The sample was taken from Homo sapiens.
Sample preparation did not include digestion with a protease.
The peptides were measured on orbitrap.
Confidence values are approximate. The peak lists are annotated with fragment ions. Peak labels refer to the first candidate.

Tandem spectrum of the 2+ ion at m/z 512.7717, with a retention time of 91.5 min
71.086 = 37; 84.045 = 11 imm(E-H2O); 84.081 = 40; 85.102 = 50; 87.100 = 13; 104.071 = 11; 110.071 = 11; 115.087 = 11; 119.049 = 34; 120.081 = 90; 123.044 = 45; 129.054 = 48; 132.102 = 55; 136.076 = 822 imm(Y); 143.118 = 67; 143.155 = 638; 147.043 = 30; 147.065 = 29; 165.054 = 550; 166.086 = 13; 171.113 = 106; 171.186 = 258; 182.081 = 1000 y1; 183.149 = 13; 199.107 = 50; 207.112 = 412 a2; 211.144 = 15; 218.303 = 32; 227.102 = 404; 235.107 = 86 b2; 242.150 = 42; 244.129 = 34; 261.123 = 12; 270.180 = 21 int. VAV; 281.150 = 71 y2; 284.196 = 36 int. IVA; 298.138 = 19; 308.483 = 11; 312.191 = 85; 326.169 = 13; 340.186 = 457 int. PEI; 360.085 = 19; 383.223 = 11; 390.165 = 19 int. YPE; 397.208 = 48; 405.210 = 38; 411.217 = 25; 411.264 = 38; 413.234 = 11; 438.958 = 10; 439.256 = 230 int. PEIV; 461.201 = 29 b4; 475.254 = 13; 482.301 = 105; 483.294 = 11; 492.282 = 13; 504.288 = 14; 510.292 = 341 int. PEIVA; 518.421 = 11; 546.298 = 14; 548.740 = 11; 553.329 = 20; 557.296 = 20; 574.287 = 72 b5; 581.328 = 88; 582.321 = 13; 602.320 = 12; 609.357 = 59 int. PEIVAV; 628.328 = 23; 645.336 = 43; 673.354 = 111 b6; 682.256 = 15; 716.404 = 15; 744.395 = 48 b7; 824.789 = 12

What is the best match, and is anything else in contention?
  AYPEIVAVY, probability 99%

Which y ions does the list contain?
y1 and y2.